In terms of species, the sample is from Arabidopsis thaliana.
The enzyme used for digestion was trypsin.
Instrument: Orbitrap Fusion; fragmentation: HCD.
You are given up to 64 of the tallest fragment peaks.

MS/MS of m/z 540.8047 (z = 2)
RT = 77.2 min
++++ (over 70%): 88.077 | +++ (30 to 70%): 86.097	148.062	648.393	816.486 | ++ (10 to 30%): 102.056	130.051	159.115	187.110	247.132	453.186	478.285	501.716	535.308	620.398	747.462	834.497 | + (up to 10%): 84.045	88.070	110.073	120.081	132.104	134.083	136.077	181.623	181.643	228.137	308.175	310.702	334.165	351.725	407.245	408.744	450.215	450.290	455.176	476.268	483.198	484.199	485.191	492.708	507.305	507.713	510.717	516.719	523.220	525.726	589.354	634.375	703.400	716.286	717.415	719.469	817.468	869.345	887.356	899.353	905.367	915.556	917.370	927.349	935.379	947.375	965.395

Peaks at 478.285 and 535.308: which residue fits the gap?
Difference 57.023, in line with glycine (G) (residue mass 57.021).

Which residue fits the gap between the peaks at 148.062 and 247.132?
Taking the difference yields 99.070, in agreement with valine (V), residue mass 99.068.

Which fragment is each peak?
y1 148.06 | y2 247.13 | y3 334.17 | b2 228.14 | b4 478.29 | b5 535.31 | b6 648.39 | b7 747.46 | b8 834.50 | y1-18 130.05 | b8-18 816.49 | b8-17 817.47 | b8-18^2 408.74 | b9-18 915.56 | a4 450.29 | a6 620.40 | a7 719.47 | internal-VS-28 159.12 | internal-VS 187.11 | internal-LHG 308.18 | internal-HGIV 407.25 | immonium E-18 84.05 | immonium L/I 86.10 | immonium E 102.06 | immonium H 110.07

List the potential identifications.
LNLHGIVSVE
Estimated probability: 0.99

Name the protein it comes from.
Heat shock 70 kDa protein 14 (HSP70-14, Q9S7C0), residues 486 to 495 (not unique: other genes encoding it, 7).